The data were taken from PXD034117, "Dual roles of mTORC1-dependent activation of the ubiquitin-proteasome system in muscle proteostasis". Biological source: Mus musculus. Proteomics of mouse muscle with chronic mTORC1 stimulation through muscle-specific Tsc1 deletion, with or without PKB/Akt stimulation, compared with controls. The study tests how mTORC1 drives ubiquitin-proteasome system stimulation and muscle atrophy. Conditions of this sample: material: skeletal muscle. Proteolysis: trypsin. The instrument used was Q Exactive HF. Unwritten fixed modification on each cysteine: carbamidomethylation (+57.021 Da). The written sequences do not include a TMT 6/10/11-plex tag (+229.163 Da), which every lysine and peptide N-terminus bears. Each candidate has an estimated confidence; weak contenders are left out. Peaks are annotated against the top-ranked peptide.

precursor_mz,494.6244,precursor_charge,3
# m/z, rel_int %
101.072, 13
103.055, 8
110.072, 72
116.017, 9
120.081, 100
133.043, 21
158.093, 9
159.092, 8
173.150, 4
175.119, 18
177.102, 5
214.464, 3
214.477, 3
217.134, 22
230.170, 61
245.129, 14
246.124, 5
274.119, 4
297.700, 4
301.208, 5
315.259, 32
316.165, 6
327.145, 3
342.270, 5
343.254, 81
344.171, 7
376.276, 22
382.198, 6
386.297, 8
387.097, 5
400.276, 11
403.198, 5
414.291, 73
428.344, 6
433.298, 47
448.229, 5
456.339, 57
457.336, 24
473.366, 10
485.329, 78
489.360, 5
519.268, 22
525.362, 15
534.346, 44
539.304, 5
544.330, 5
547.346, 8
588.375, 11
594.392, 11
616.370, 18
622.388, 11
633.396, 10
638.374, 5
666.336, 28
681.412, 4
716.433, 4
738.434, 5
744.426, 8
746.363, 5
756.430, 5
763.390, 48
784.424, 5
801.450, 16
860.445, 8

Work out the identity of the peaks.
y_1 +K = 376.276, y_2 +G = 433.298, y_3 +T = 534.346, y_4 +F = 681.412, y_5 +G = 738.434, b_1 +I = 343.254, b_2 +I = 456.339, b_3 +C = 616.370, b_4 +Q = 744.426, b_5 +G = 801.450, b_5-NH3 = 784.424, a_1 = 315.259, a_2 = 428.344, a_3 = 588.375, a_4 = 716.433, imm(Q) = 101.072, imm(F) = 120.081, imm(C(cam)) = 133.043, cleaved tag = 230.170

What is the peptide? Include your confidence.
IICQGFTGK [99%]
Further peaks fit a co-eluting peptide: LAAHPPFASWR, 3+, precursor 494.61. Ions: y_1 = 175.119, b_2 = 414.291, y_3 = 448.229, b_3 = 485.329, y_4 = 519.268, b_4 = 622.388, y_5 = 666.336, y_6 = 763.390, y_7 = 860.445